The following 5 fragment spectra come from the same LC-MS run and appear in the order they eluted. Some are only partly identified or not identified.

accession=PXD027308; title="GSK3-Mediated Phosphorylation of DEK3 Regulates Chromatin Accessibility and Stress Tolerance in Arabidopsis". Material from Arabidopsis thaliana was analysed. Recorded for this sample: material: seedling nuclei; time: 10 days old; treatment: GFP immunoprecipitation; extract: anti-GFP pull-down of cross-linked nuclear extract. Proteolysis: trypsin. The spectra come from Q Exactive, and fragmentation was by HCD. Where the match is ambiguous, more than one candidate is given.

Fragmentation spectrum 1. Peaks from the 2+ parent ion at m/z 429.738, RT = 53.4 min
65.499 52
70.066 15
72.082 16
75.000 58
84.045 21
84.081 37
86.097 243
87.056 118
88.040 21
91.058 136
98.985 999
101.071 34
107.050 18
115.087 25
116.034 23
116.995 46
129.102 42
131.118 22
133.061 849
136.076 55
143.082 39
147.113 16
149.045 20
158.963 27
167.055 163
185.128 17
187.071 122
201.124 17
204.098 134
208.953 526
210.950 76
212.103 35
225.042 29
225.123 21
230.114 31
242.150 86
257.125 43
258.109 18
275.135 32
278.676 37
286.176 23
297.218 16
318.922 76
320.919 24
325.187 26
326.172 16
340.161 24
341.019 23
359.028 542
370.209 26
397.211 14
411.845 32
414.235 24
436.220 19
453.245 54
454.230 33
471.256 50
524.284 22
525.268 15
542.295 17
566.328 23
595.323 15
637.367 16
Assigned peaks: none made
Proposed peptides: no confident match

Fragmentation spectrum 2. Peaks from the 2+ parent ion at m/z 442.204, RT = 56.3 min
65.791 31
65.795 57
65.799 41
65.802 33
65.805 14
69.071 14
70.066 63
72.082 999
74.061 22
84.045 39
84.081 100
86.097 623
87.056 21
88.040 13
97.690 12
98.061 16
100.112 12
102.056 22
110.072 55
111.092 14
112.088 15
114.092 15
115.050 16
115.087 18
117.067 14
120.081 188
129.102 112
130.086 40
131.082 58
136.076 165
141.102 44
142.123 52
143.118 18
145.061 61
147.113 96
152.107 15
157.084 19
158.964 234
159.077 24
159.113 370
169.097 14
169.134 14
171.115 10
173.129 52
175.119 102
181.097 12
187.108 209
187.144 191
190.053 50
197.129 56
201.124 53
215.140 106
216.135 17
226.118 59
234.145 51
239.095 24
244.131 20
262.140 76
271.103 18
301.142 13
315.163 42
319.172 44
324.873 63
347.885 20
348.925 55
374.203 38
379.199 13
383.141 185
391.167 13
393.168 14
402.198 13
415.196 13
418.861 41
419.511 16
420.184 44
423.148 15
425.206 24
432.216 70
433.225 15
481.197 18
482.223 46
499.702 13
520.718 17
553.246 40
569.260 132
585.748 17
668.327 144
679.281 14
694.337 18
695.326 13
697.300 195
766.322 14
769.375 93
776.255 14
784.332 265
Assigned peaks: y_1 +K at 147.113 | y_2 +S at 234.145 | y_3 +C[+45.9877] at 383.141 | y_5 +GI at 553.246 | y_7 +GS at 697.300 | y_8 +S at 784.332 | b_2 +VS at 187.108 | b_3 +G at 244.131 | y_1-H2O at 129.102 | y_1-NH3 at 130.086 | y_8-H2O at 766.322 | b_2-H2O at 169.097 | b_3-H2O at 226.118 | a_2 at 159.113 | a_3 at 216.135 | internal SG-CO at 117.067 | internal SG at 145.061 | immonium V at 72.082 | immonium K-NH3 at 84.081 | immonium L/I at 86.097
Proposed peptides:
1. VSGSGIC[+45.9877]SK (prob. 0.90)

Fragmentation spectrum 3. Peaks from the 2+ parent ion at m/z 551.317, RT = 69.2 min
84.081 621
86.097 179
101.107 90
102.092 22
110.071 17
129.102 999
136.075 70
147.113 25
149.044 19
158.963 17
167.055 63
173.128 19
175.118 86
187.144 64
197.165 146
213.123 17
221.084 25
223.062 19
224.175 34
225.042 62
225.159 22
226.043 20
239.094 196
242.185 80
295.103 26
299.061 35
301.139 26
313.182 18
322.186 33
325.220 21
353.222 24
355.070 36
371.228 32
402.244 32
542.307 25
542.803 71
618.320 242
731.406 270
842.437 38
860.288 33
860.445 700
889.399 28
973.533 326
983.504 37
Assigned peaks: y_1 +R at 175.118 | y_6 at 618.320 | y_7 +L at 731.406 | y_8 +E at 860.445 | y_9 +L at 973.533 | b_2 +KL at 242.185 | b_3 +E at 371.228 | y_8-H2O at 842.437 | b_2-H2O at 224.175 | b_2-NH3 at 225.159 | b_3-H2O at 353.222 | a_1 at 101.107 | prec-H2O++ at 542.307 | prec-NH3++ at 542.803 | immonium K-NH3 at 84.081 | immonium L/I at 86.097
Proposed peptides:
1. KLELSDIAGR (prob. 0.95)
Residues the ladder does not order: S5-G9

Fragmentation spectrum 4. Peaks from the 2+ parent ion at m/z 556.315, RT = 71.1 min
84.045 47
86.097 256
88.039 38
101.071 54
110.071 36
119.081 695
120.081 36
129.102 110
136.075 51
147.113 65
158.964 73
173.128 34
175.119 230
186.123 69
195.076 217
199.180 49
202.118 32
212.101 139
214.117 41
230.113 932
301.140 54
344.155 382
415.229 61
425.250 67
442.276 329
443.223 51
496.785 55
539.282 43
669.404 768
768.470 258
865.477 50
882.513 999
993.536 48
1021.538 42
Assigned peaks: y_1 +R at 175.119 | y_4 +PGI at 442.276 | y_6 +IN at 669.404 | y_7 +V at 768.470 | y_8 +N at 882.513 | b_2 +TQ at 230.113 | b_3 +N at 344.155 | b_4 +V at 443.223 | y_4-NH3 at 425.250 | y_9-NH3 at 993.536 | b_2-H2O at 212.101 | b_5-NH3 at 539.282 | a_2 at 202.118 | a_4 at 415.229 | internal NV-CO at 186.123 | internal NV at 214.117 | immonium Q-NH3 at 84.045 | immonium L/I at 86.097 | immonium Q at 101.071
Proposed peptides:
1. TQNVINPGIR (prob. 0.99)
Residues the ladder does not order: T1-Q2, I5-N6, P7-I9

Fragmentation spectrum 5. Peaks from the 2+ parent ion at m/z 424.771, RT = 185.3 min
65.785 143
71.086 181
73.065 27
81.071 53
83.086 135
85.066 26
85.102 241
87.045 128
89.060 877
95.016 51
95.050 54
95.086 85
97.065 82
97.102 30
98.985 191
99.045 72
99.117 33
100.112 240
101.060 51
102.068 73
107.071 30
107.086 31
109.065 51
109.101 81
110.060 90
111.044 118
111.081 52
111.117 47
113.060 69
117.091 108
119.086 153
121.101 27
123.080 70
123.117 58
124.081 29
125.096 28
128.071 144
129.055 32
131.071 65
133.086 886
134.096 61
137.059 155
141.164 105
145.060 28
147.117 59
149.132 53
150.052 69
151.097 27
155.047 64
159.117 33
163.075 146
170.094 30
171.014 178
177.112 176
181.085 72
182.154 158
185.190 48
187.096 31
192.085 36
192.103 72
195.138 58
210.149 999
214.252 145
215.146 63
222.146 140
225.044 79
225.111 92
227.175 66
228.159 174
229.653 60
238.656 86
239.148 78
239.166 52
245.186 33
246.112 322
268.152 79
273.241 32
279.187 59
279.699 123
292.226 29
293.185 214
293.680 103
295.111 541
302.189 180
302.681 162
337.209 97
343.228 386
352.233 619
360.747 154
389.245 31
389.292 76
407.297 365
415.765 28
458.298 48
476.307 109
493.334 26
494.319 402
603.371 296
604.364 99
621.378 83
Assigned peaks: none made
Proposed peptides: not identified